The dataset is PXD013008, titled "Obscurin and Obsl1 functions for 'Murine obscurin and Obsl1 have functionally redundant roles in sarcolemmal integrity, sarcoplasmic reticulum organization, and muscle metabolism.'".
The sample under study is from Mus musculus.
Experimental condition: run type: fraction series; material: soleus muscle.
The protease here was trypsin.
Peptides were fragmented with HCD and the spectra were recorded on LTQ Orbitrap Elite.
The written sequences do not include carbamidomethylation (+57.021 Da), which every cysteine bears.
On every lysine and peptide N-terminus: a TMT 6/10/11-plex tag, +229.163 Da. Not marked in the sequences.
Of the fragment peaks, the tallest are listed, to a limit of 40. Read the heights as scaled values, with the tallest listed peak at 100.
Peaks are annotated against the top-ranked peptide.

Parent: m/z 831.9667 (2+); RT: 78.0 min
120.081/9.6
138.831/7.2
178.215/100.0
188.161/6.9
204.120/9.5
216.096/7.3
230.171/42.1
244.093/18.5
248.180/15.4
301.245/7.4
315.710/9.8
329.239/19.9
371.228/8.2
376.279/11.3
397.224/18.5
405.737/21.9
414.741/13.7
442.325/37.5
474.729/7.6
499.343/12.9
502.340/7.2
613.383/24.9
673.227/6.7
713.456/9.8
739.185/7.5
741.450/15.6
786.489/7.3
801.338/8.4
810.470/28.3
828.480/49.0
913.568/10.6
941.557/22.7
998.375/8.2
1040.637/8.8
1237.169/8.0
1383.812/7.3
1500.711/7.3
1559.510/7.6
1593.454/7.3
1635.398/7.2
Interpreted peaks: 329.239 is b1, 442.325 is b2, 499.343 is b3, 613.383 is b4, 741.450 is b5, 828.480 is b6, 941.557 is b7, 1040.637 is b8, 810.470 is b6-H2O, 301.245 is a1, 713.456 is a5, 913.568 is a7, 120.081 is Imm-F, 230.171 is tag ion
Shortlist:
1) VIGNQSLVNELTF | 0.99
Precursor error: -0.2 ppm
Share of listed intensity explained: 46%
Backbone bonds with an ion: 8 of 12
Protein match: Delta(3,5)-Delta(2,4)-dienoyl-CoA isomerase, mitochondrial (Ech1, O35459)
Organism: Mus musculus
Measured neutral mass: 1661.919 Da
Termini: one end was not made by the enzyme
Stretches of unproven order: N9-F13